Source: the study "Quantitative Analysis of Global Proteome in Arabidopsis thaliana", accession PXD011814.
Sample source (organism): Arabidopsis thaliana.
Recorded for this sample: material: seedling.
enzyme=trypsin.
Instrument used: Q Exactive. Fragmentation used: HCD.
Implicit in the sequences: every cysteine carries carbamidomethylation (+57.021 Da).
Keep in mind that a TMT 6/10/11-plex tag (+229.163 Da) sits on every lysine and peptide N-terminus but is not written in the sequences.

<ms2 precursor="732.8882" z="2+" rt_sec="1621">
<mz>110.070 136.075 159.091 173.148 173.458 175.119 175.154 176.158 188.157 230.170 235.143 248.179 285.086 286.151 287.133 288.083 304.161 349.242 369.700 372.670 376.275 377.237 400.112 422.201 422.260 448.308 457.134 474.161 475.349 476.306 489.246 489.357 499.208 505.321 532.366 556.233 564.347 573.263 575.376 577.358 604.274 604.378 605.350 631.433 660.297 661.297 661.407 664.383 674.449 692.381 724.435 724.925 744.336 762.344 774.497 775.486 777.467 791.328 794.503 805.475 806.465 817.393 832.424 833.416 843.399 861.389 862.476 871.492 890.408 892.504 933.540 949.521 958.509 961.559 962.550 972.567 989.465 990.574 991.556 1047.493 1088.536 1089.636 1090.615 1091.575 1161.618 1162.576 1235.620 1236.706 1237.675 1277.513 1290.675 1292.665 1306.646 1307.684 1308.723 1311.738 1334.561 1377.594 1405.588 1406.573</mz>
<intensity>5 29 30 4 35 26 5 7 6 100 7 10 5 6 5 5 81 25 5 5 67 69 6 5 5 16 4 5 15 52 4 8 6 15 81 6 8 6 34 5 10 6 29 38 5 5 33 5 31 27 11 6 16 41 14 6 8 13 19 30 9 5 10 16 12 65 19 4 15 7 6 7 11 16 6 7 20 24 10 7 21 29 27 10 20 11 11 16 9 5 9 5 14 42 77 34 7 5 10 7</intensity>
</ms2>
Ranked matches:
  FVVVMSGPDER (confident)
Elemental formula: C62[13C]4H106N15[15N]O19S
Precursor error: -1.8 ppm
Matched intensity: 34%
Bond coverage: 9 of 10
Neutral mass: 1463.762 Da
Residues the ladder does not order: P8-D9
Fragment annotation:
175.119	y1+
304.161	y2+
573.263	y5+
287.133	y5++
660.297	y6+
791.328	y7+
890.408	y8+
989.465	y9+
1088.536	y10+
377.237	b1+
476.306	b2+
575.376	b3+
674.449	b4+
805.475	b5+
892.504	b6+
949.521	b7+
1161.618	b9+
1290.675	b10+
286.151	y2-H2O+
499.208	y4-NH3+
556.233	y5-NH3+
349.242	a1+
448.308	a2+
230.170	intact tag
Further peaks fit a co-eluting peptide: FVESLGVEK (2+), giving y1+ 376.275, y2+ 505.321, b3+ 605.350, y4+ 661.407, b4+ 692.381, b7+ 961.559, y8+ 1089.636